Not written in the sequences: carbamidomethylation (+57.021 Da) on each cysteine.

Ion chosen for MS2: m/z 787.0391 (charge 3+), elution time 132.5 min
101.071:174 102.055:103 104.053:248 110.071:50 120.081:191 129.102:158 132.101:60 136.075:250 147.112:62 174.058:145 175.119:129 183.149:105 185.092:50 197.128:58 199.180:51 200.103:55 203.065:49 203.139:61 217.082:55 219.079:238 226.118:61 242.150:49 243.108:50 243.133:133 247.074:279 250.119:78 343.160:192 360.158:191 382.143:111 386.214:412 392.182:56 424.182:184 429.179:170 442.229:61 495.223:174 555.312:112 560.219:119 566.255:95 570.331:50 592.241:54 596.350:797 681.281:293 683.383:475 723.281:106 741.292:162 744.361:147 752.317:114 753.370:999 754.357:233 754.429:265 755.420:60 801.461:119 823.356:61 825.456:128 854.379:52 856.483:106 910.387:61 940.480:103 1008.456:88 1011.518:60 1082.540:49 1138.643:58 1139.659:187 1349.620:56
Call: DMISMYLPPGGDAADAASPLPGGR
Est. probability: 0.99
Modified residues: none
Elemental formula: C101H159N27O34S2
Error: -1.2 ppm
Explained intensity: 58%
Protein: Transcription factor SOX-3 (SOX3, P41225)
Protein positions: 399-422
Species: Homo sapiens
Order not shown by the fragments: D1-M2, S4-Y6, P8-A13, P19-L20, P21-G23
Ion assignments:
101.071 174 unassigned
102.055 103 unassigned
104.053 248 imm M
110.071 50 unassigned
120.081 191 unassigned
129.102 158 unassigned
132.101 60 unassigned
136.075 250 imm Y
147.112 62 unassigned
174.058 145 unassigned
175.119 129 y1
183.149 105 unassigned
185.092 50 int. SP
197.128 58 unassigned
199.180 51 unassigned
200.103 55 unassigned
203.065 49 unassigned
203.139 61 unassigned
217.082 55 unassigned
219.079 238 a2
226.118 61 unassigned
242.150 49 unassigned
243.108 50 unassigned
243.133 133 unassigned
247.074 279 b2
250.119 78 unassigned
343.160 192 unassigned
360.158 191 b3
382.143 111 int. SMY
386.214 412 y4
392.182 56 unassigned
424.182 184 int. PPGGD
429.179 170 b4-H2O
442.229 61 unassigned
495.223 174 int. ISMY
555.312 112 unassigned
560.219 119 b5-H2O
566.255 95 unassigned
570.331 50 unassigned
592.241 54 unassigned
596.350 797 y6
681.281 293 unassigned
683.383 475 y7
723.281 106 b6-H2O
741.292 162 b6
744.361 147 y17-H2O^2
752.317 114 unassigned
753.370 999 y17^2
754.357 233 unassigned
754.429 265 unassigned
755.420 60 unassigned
801.461 119 unassigned
823.356 61 unassigned
825.456 128 y9
854.379 52 b7
856.483 106 unassigned
910.387 61 unassigned
940.480 103 y10
1008.456 88 unassigned
1011.518 60 y11
1082.540 49 unassigned
1138.643 58 unassigned
1139.659 187 unassigned
1349.620 56 unassigned

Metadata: Taxon: Homo sapiens. Experimental condition: method: strong cation exchange fractionation; extract: strong cation exchange peptide fraction; fraction: SCX fraction 3. Proteins were subjected to digestion with trypsin. The method of fragmentation was HCD.